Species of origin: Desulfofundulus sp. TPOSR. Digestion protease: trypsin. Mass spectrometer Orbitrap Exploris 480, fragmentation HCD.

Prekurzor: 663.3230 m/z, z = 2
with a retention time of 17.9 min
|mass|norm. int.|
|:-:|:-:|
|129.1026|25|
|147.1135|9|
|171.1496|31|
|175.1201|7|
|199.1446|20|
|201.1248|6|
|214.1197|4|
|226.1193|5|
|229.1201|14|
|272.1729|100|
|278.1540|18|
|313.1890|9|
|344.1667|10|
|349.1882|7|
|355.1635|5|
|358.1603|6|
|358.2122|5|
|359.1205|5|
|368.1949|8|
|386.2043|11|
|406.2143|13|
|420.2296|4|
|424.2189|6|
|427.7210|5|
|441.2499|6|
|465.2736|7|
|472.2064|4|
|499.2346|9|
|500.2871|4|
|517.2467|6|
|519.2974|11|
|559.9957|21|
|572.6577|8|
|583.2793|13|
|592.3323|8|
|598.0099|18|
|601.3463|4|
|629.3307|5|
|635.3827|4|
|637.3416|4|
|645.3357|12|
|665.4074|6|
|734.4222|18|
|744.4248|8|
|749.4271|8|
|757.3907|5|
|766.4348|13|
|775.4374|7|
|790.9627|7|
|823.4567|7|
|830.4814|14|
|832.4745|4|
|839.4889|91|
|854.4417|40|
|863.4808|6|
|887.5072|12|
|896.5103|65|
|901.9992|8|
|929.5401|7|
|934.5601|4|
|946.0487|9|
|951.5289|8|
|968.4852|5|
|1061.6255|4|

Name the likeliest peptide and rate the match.
LDENPQEIDPR (high, 99%)

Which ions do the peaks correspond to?
175.12 [y1+], 272.17 [y2+], 500.29 [y4+], 629.33 [y5+], 757.39 [y6+], 854.44 [y7+], 427.72 [y7++], 968.49 [y8+], 229.12 [b2+], 358.16 [b3+], 472.21 [b4+], 201.12 [a2+], 355.16 [int(PQE)], 359.12 [int(DEN)], 583.28 [int(PQEID)]

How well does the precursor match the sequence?
The calculated m/z is 663.3202, so the error is +4.2 ppm.